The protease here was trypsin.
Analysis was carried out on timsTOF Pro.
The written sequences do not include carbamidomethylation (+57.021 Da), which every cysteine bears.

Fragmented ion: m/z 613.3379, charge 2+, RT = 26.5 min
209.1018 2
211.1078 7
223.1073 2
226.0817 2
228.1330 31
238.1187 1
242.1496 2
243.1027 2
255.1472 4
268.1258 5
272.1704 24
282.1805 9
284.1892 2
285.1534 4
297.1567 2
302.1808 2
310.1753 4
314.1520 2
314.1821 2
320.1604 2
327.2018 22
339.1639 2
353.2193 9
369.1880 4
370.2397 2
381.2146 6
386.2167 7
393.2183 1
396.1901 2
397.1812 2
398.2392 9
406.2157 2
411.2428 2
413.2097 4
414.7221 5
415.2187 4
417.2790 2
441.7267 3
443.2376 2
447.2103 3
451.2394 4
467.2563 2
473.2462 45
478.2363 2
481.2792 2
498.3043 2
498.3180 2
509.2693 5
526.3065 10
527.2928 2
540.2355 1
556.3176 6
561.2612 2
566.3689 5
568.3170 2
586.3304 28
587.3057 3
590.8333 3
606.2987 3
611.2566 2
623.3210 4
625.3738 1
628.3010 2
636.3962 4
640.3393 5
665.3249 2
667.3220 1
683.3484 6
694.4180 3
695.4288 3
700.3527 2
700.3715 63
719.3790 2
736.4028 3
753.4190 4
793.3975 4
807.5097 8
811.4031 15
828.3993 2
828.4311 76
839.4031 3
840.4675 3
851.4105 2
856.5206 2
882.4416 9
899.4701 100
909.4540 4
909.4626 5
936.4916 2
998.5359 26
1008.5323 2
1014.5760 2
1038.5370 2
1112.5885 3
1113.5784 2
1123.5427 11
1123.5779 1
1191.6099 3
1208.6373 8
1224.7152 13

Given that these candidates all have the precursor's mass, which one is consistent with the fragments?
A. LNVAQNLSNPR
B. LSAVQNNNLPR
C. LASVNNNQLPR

The peptide is LNVAQNLSNPR (A). Matching the b and y ions to the spectrum gives 16 for A, 2 for B and 3 for C.

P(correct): 99%
Peak labels: [(899.47, "y8"), (828.43, "y7"), (700.37, "y6"), (473.25, "y4"), (228.13, "b2"), (586.33, "y5"), (998.54, "y9"), (272.17, "y2"), (327.20, "b3"), (811.40, "y7-NH3"), (398.24, "b4"), (882.44, "y8-NH3"), (386.22, "y3"), (211.11, "b2-NH3"), (381.21, "b4-NH3"), (683.35, "y6-NH3"), (640.34, "b6"), (414.72, "y7++"), (509.27, "b5-NH3"), (255.15, "y2-NH3"), (310.18, "b3-NH3"), (753.42, "b7"), (623.32, "b6-NH3"), (285.15, "y5-NH3++"), (369.19, "y3-NH3"), (441.73, "y8-NH3++"), (1112.59, "y10"), (736.40, "b7-NH3"), (840.47, "b8"), (568.32, "y5-H2O"), (936.49, "b9-H2O")]